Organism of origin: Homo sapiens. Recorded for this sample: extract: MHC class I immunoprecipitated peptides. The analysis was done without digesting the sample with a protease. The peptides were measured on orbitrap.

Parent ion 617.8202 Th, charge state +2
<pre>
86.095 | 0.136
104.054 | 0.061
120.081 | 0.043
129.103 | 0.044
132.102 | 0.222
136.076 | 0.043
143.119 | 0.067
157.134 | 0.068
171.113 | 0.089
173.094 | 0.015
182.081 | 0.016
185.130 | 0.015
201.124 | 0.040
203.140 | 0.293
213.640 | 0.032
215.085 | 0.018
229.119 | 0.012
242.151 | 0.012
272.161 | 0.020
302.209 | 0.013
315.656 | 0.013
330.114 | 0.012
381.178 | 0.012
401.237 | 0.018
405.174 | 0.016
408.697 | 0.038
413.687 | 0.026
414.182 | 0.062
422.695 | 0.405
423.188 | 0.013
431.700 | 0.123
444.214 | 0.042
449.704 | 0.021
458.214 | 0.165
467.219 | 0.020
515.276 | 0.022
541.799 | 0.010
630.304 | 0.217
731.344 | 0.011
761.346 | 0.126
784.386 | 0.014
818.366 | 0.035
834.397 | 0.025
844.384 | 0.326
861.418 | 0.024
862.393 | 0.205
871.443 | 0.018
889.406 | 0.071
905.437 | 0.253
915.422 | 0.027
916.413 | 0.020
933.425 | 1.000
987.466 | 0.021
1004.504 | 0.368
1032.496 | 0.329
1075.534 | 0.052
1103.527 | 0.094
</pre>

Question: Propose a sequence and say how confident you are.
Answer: RLMNDMTAVAL
Conf.: very high
Not ruled out: n/a

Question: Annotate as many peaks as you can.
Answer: y1 +L (132.102); y2 +A (203.140); y3 +V (302.209); y8 (834.397); b3 +RLM (401.237); b4 +N (515.276); b5 +D (630.304); b5++ (315.656); b6 +M (761.346); b6++ (381.178); b7 +T (862.393); b7++ (431.700); b8 +A (933.425); b8++ (467.219); b9 +V (1032.496); b10 +A (1103.527); y2-H2O (185.130); b7-H2O (844.384); b7-H2O++ (422.695); b7-NH3++ (423.188); b8-H2O (915.422); b8-NH3 (916.413); b8-H2O++ (458.214); a8 (905.437); a9 (1004.504); internal AV-CO (143.119); internal AV (171.113); internal TA (173.094); internal AVA (242.151); internal TAV (272.161); immonium L/I (86.095); immonium M (104.054)

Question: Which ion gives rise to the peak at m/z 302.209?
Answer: m/z 302.209 represents y3, namely the last 3 residues (VAL), charge 1+.

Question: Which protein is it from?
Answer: Heat shock protein 105 kDa (HSPH1, Q92598), residues 169 to 179.